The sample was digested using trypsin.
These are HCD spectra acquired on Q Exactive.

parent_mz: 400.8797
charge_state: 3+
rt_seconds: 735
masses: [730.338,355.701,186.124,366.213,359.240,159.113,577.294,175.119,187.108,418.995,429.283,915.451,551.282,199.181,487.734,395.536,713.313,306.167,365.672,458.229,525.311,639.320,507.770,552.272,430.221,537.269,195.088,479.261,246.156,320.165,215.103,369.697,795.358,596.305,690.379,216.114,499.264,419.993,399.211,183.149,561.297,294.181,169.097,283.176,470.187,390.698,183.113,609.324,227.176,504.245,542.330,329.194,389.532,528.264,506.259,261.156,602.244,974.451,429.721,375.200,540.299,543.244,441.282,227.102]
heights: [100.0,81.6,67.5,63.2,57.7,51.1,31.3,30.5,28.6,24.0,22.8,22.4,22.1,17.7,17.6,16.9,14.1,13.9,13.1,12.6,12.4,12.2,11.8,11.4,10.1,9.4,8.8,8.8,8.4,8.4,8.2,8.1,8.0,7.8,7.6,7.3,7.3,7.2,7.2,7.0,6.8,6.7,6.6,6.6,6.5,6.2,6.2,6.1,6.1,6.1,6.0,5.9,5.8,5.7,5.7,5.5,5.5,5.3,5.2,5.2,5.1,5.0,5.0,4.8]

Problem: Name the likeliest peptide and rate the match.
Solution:
1) VSVGKPEENNK, 99%

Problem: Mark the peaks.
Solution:
mz,ion
159.113,a2
169.097,b2-18
187.108,b2
261.156,y2
283.176,internal GKP
365.672,y6^2
375.200,y3
429.721,y7^2
458.229,y8^2
470.187,internal PEEN
504.245,y4
507.770,y9^2
551.282,y10^2
713.313,y6-17
730.338,y6
915.451,y8